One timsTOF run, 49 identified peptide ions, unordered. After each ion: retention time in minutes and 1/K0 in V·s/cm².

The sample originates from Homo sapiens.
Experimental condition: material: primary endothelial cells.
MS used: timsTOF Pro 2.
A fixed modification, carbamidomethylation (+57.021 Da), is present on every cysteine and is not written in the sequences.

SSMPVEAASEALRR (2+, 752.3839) RT 25.7 min; 1/K0 = 1.083
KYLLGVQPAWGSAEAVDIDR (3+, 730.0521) RT 45.8 min; 1/K0 = 1.047
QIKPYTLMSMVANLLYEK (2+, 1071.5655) RT 62.8 min; 1/K0 = 1.255
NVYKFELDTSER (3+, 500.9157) RT 25.1 min; 1/K0 = 0.845
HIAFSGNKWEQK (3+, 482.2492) RT 13.8 min; 1/K0 = 0.829
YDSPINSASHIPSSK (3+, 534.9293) RT 18.3 min; 1/K0 = 0.843
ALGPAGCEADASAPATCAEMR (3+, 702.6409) RT 22.2 min; 1/K0 = 1.000
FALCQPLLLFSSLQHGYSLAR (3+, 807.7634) RT 61.7 min; 1/K0 = 1.077
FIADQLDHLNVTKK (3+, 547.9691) RT 29.9 min; 1/K0 = 0.827
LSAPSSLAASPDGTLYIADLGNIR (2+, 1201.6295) RT 55.9 min; 1/K0 = 1.294
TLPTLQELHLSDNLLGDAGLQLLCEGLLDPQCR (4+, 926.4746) RT 62.9 min; 1/K0 = 1.150
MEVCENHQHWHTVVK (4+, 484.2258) RT 12.4 min; 1/K0 = 0.751
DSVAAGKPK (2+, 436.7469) RT 5.5 min; 1/K0 = 0.837
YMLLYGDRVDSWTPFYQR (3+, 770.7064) RT 53.9 min; 1/K0 = 0.924
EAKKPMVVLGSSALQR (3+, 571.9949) RT 22.0 min; 1/K0 = 0.880
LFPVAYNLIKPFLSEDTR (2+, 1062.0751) RT 61.4 min; 1/K0 = 1.294
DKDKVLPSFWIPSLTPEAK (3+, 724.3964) RT 55.0 min; 1/K0 = 0.900
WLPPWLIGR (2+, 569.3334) RT 57.4 min; 1/K0 = 0.888
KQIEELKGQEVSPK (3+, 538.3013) RT 10.2 min; 1/K0 = 0.871
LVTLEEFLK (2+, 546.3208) RT 53.6 min; 1/K0 = 0.883
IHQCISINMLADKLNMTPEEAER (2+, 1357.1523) RT 45.8 min; 1/K0 = 1.431
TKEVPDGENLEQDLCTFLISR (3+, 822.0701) RT 57.5 min; 1/K0 = 0.944
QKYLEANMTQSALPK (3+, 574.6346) RT 23.5 min; 1/K0 = 0.846
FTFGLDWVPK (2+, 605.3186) RT 56.7 min; 1/K0 = 0.918
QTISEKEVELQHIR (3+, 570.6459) RT 18.1 min; 1/K0 = 0.864
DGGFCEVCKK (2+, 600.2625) RT 9.8 min; 1/K0 = 0.921
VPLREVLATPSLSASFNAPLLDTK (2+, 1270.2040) RT 56.1 min; 1/K0 = 1.354
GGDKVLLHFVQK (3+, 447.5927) RT 24.1 min; 1/K0 = 0.768
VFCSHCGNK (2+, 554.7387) RT 5.9 min; 1/K0 = 0.890
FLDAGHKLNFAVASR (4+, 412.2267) RT 29.9 min; 1/K0 = 0.809
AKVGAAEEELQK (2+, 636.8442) RT 9.6 min; 1/K0 = 0.943
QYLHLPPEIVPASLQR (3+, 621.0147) RT 48.2 min; 1/K0 = 0.842
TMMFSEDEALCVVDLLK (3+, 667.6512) RT 61.7 min; 1/K0 = 0.932
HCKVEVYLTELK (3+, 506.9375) RT 26.5 min; 1/K0 = 0.817
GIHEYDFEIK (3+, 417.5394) RT 25.8 min; 1/K0 = 0.756
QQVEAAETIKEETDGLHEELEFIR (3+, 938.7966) RT 49.1 min; 1/K0 = 1.102
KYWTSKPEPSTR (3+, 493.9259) RT 9.0 min; 1/K0 = 0.840
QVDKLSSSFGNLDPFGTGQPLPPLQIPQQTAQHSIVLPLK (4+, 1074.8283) RT 60.1 min; 1/K0 = 1.148
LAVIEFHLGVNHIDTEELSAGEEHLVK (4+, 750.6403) RT 50.4 min; 1/K0 = 1.025
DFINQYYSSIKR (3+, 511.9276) RT 32.8 min; 1/K0 = 0.800
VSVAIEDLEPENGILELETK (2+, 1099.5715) RT 55.9 min; 1/K0 = 1.255
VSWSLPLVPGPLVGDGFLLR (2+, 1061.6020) RT 63.7 min; 1/K0 = 1.237
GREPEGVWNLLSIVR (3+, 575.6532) RT 58.3 min; 1/K0 = 0.810
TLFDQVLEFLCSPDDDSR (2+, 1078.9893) RT 63.5 min; 1/K0 = 1.196
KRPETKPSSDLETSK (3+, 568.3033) RT 6.3 min; 1/K0 = 0.845
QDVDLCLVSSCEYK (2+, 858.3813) RT 33.7 min; 1/K0 = 1.099
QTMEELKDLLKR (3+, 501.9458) RT 33.2 min; 1/K0 = 0.781
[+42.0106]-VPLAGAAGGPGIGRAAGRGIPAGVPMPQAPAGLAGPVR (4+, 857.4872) RT 47.5 min; 1/K0 = 1.124
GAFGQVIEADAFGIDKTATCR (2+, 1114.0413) RT 46.2 min; 1/K0 = 1.373